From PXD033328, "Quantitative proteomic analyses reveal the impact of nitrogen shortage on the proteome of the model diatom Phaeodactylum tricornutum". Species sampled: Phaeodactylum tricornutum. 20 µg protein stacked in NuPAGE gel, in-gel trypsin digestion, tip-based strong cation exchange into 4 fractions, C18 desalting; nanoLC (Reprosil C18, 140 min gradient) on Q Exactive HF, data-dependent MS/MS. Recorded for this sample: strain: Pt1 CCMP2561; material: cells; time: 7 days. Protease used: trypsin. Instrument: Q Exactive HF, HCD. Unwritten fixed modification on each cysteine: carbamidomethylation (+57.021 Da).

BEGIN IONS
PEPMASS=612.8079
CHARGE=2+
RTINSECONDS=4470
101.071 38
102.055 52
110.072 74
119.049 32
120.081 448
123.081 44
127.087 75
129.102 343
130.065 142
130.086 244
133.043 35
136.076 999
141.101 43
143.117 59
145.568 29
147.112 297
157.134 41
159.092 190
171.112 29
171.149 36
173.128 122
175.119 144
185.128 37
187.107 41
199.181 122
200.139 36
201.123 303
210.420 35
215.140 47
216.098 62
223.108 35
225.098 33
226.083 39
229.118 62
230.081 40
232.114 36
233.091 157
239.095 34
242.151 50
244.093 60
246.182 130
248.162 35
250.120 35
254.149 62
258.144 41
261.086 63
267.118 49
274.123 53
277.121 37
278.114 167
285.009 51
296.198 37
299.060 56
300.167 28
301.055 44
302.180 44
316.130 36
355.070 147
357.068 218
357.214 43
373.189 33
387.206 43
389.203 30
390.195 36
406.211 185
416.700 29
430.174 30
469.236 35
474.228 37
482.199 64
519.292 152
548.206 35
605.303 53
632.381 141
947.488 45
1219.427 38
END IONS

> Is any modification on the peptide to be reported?
None to report.

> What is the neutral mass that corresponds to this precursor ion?
M = (m/z − 1.00728) × 2 = 1223.601 Da.

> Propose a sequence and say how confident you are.
YNEWLLCVK
Assignment confidence: almost certain
Also possible: -

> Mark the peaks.
102.055 -> imm. E; 129.102 -> y1-H2O; 130.086 -> y1-NH3; 133.043 -> imm. C(cam); 136.076 -> imm. Y; 147.112 -> y1; 159.092 -> imm. W; 246.182 -> y2; 250.120 -> a2; 261.086 -> b2-NH3; 278.114 -> b2; 373.189 -> int. LCV; 387.206 -> int. LLC; 406.211 -> y3; 430.174 -> int. NEW; 519.292 -> y4; 632.381 -> y5; 947.488 -> y7

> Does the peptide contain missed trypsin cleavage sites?
Missed sites: 0.